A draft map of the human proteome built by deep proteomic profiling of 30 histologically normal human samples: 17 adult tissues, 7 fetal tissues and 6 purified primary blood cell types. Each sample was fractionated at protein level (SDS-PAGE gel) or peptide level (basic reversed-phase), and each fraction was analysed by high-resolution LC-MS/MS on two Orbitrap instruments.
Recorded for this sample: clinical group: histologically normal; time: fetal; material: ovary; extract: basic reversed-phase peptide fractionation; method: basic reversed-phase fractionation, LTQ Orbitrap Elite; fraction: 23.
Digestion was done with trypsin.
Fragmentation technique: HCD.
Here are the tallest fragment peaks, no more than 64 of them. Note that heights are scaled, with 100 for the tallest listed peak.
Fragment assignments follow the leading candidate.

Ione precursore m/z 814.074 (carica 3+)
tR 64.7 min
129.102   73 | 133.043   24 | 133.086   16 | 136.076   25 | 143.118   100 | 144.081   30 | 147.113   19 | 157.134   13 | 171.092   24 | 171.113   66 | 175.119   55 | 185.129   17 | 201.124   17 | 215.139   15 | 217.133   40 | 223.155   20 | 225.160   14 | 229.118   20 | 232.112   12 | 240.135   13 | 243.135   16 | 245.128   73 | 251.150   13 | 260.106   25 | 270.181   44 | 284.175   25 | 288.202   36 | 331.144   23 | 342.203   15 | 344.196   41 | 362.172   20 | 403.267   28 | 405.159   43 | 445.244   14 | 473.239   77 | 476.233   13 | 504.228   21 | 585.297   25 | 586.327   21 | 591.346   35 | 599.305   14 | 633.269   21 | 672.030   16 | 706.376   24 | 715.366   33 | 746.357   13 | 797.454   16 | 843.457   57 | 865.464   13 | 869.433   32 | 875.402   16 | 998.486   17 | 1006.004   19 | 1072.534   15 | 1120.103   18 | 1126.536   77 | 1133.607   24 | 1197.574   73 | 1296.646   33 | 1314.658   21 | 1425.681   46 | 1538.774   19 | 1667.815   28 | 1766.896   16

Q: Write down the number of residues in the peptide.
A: 22 amino acid residues.

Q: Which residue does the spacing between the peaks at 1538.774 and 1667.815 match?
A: Taking the difference yields 129.041, in agreement with glutamate (E), residue mass 129.043.

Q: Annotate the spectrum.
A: [(143.118, "a2"), (1126.536, "y10"), (473.239, "internal PFVE"), (1197.574, "y11"), (129.102, "y1-H2O"), (171.113, "b2"), (1425.681, "y13"), (270.181, "b3"), (405.159, "internal C[+57.0215]PF"), (344.196, "internal PFV"), (591.346, "y5"), (715.366, "internal PFVEIE"), (1296.646, "y12"), (869.433, "y7"), (1667.815, "y15"), (403.267, "y3"), (136.076, "immonium Y"), (133.043, "immonium C(cam)"), (706.376, "y6"), (504.228, "internal VC[+57.0215]PF"), (586.327, "internal PFVEI"), (1538.774, "y14"), (1006.004, "y18^2+"), (147.113, "y1"), (998.486, "y8"), (1766.896, "y16"), (342.203, "internal VEI"), (445.244, "internal STKQ")]

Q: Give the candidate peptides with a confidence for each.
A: GIVC[+57.0215]PFVEIEVAGAEYDSTKQK
P(correct): 99%

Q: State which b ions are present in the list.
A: b2 and b3.

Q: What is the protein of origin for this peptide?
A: 1-phosphatidylinositol 4,5-bisphosphate phosphodiesterase gamma-1 (PLCG1, P19174), residues 1106 to 1127.

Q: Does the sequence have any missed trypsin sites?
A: missed=1; after K20.